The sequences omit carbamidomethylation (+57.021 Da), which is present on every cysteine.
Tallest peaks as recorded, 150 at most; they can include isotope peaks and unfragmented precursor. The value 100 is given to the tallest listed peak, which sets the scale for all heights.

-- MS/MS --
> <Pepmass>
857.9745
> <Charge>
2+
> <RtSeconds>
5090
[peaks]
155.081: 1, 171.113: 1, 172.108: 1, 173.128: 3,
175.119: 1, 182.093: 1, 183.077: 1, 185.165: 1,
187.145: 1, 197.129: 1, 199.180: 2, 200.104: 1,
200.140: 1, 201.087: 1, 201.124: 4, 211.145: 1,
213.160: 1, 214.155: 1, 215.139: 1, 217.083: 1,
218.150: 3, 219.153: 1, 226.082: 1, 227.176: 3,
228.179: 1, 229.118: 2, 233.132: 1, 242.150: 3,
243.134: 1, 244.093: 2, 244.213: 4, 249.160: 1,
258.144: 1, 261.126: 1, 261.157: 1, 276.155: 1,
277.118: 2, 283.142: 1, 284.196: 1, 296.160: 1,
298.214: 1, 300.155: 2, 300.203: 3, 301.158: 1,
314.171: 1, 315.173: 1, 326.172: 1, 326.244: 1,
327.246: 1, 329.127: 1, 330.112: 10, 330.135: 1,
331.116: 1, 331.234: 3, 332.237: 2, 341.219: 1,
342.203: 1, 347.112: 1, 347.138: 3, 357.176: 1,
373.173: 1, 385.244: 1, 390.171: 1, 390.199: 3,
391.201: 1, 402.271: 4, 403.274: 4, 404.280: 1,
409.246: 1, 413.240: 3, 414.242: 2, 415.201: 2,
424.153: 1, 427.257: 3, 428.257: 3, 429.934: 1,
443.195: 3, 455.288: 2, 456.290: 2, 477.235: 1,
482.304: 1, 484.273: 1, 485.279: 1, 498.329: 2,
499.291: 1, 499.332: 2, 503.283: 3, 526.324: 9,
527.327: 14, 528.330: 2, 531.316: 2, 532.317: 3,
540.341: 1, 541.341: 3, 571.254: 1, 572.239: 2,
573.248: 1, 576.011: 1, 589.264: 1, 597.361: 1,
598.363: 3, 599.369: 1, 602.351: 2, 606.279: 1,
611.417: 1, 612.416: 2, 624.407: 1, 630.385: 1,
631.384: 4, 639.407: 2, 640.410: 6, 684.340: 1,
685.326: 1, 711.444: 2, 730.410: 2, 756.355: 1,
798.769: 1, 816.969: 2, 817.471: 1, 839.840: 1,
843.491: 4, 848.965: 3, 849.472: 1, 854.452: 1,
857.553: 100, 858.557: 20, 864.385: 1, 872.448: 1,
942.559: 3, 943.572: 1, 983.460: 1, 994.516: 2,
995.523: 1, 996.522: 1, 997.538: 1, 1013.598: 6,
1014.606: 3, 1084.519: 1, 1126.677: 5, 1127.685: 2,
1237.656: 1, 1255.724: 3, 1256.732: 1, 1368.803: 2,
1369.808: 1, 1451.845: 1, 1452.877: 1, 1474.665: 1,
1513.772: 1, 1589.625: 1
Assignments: 276.16 -> y2, 390.20 -> y3, 503.28 -> y4, 602.35 -> y5, 730.41 -> y6, 843.49 -> y7, 942.56 -> y8, 1013.60 -> y9, 1126.68 -> y10, 1255.72 -> y11, 1368.80 -> y12, 200.10 -> b2, 347.14 -> b3, 589.26 -> b5, 872.45 -> b8, 258.14 -> y2-H2O, 373.17 -> y3-NH3, 413.24 -> y7-H2O++, 1451.85 -> y13-CH4SO, 182.09 -> b2-H2O, 183.08 -> b2-NH3, 283.14 -> b3-CH4SO, 329.13 -> b3-H2O, 330.11 -> b3-NH3, 443.20 -> b4-NH3, 571.25 -> b5-H2O, 572.24 -> b5-NH3, 684.34 -> b6-H2O, 685.33 -> b6-NH3, 756.36 -> b7-NH3, 854.45 -> b8-H2O, 172.11 -> a2, 848.97 -> prec-H2O++, 284.20 -> int. IAV, 296.16 -> int. EIA-H2O, 314.17 -> int. EIA, 341.22 -> int. VLQ, 357.18 -> int. LNE, 390.17 -> int. M[Oxidation]LE, 427.26 -> int. LEIA, 331.12 -> b3-NH3 isotope, 391.20 -> y3 isotope, 849.47 -> prec-H2O++ isotope, 1014.61 -> y9 isotope, 1127.69 -> y10 isotope, 1256.73 -> y11 isotope, 1369.81 -> y12 isotope
Candidate: QAM[Oxidation]LEIAVLQVLNEK - 99%
Theoretical neutral mass: 1713.9335 Da
Cleavages seen: 12 of 14
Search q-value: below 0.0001
From protein: Protein kinase, putative (EHI_158590, C4M7G3)
Residues: 163-177
Protein's organism: Entamoeba histolytica
Precursor neutral mass: 1713.934 Da

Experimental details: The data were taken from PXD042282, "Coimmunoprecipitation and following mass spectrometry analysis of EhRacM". The sample was taken from Entamoeba histolytica HM-1:IMSS. The sample: strain: HM-1:IMSS; material: trophozoites; genotype: HA-EhRacM overexpression; treatment: DSP crosslinking; medium: BIS medium; extract: anti-HA co-immunoprecipitation eluate. The sample was digested using trypsin. Spectra from Orbitrap Fusion Lumos.